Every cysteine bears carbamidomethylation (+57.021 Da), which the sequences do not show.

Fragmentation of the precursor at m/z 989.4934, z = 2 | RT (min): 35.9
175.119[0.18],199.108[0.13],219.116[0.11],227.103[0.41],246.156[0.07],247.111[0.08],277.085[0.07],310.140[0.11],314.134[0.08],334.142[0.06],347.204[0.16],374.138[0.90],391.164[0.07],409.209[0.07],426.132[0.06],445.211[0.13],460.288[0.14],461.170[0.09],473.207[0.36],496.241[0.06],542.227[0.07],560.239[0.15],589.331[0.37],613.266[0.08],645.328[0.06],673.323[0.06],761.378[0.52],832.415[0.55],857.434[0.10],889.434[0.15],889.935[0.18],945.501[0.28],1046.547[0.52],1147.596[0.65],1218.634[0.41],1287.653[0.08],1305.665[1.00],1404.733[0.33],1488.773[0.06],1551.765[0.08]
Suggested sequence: LSPEM[+15.9949]VSATTLAGDEITAR
ID confidence: 0.99
Alternative assignments: none close
Mods: oxidation on M5
Elemental formula: C82H140N22O32S
Error: -0.1 ppm
Matched intensity: 93%
Bond coverage: 15 of 18
Organism: Aliivibrio salmonicida
Residues the ladder does not order: L1-S2, P3-E4, G13-D14
Peak assignments: 175.119 y(1); 199.108 PE-CO internal; 219.116 M[+15.9949]V-CO internal; 227.103 PE internal; 246.156 y(2); 247.111 M[+15.9949]V internal; 277.085 EM[+15.9949] internal; 314.134 SPE internal; 334.142 M[+15.9949]VS internal; 347.204 y(3); 374.138 PEM[+15.9949] internal; 409.209 b(4)-H2O; 460.288 y(4); 461.170 SPEM[+15.9949] internal; 473.207 PEM[+15.9949]V internal; 560.239 PEM[+15.9949]VS internal; 589.331 y(5); 645.328 a(6); 673.323 b(6); 761.378 y(7); 832.415 y(8); 857.434 y(17)-CH4SO++; 889.434 y(17)++; 889.935 y(17)++ isotope; 945.501 y(9); 1046.547 y(10); 1147.596 y(11); 1218.634 y(12); 1287.653 y(13)-H2O; 1305.665 y(13); 1404.733 y(14); 1551.765 y(15)

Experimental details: Taxonomy: Aliivibrio salmonicida LFI1238. Sample conditions: strain: LFI1238; medium: minimal medium with 1% beta-chitin as sole carbon source; time: mid-exponential phase. The digest was prepared with trypsin. These are HCD spectra acquired on Q Exactive.